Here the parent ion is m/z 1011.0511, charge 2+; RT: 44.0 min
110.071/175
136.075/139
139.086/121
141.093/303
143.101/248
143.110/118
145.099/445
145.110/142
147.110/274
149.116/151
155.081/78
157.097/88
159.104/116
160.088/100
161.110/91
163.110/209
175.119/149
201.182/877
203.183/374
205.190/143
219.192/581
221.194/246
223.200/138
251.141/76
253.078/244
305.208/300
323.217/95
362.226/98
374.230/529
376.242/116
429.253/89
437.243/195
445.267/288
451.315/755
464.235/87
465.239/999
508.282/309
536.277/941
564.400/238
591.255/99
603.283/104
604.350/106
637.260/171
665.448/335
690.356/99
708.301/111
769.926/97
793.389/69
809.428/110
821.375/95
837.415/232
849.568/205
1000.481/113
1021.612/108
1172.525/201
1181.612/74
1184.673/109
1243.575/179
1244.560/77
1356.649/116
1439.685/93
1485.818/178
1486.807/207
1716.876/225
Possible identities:
- [+304.2054]-C[+57.0215]APGFYGDAITLK[+304.2054]: secure, 99%
Theoretical neutral mass: 2020.0913 Da; Precursor error: -1.8 ppm; Intensity explained: 44%; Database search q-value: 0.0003; Precursor neutral mass: 2020.088 Da
Peak identities:
y_1: 451.315
y_2: 564.400
y_3: 665.448
y_5: 849.568
y_7: 1021.612
y_8: 1184.673
y_11: 1485.818
b_1: 465.239
b_2: 536.277
b_4: 690.356
b_5: 837.415
b_6: 1000.481
b_8: 1172.525
b_9: 1243.575
b_10: 1356.649
y_12-18^2: 769.926
b_11-18: 1439.685
a_1: 437.243
a_2: 508.282
a_5: 809.428
PGFYGD internal: 637.260
Imm-Y: 136.075
intact tag: 305.208

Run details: This sample is of Penaeus vannamei origin. Conditions of this sample: material: hepatopancreas; treatment: white spot syndrome virus infection; time: 12 h post infection. Proteins were digested with trypsin. The experiment used Q Exactive HF as its mass spectrometer.